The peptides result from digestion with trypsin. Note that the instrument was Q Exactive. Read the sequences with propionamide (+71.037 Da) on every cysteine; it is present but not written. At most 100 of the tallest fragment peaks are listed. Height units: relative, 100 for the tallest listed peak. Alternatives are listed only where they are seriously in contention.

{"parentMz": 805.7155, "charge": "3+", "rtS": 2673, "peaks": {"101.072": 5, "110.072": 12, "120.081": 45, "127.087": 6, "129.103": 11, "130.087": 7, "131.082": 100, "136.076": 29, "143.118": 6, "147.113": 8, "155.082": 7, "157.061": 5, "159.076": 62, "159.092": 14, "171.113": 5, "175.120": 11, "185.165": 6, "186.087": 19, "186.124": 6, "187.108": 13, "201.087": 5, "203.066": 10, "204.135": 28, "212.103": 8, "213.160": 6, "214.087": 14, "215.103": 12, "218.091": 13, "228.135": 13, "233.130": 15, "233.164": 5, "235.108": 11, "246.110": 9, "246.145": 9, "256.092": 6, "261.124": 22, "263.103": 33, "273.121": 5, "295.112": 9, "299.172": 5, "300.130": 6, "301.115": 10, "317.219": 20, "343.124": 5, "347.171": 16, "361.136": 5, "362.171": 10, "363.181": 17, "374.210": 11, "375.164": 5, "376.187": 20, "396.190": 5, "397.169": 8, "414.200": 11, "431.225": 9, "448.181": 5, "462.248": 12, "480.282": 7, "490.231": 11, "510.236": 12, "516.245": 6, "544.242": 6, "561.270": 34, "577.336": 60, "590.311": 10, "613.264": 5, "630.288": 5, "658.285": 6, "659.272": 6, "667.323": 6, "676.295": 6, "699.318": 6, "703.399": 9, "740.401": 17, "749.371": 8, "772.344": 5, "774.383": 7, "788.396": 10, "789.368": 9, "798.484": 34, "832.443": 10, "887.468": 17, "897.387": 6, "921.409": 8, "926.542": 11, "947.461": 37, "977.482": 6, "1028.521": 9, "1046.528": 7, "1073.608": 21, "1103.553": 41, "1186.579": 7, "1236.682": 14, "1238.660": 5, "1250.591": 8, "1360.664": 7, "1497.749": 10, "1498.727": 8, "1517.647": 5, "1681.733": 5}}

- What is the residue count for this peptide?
  Peptide length = 22 residues.

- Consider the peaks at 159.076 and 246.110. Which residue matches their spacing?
  Gap of 87.034 observed, consistent with residue mass 87.032 for serine (S).

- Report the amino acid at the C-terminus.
  Lysine, written K.

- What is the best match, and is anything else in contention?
  SASDTGNWVHSDGTIFYPYIGK
Chance of being right: 99%

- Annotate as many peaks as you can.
  110.072 H immonium; 120.081 F immonium; 129.103 y1-H2O; 130.087 y1-NH3; 131.082 a2; 136.076 Y immonium; 147.113 y1; 159.076 b2; 159.092 W immonium; 186.124 y2-H2O; 187.108 y2-NH3; 204.135 y2; 246.110 b3; 273.121 int TGN; 317.219 y3; 343.124 b4-H2O; 361.136 b4; 374.210 int PYI; 480.282 y4; 577.336 y5; 740.401 y6; 749.371 y13++; 887.468 y7; 977.482 y17++; 1497.749 y13
Probable second peptide in the scan: DVFM[Oxidation]GVDELQVGMR (2+, m/z 806.38): 175.120 y1; 215.103 b2; 362.171 b3; 363.181 y3; 462.248 y4; 590.311 y5; 947.461 y8; 1046.528 y9; 1103.553 y10; 1250.591 y11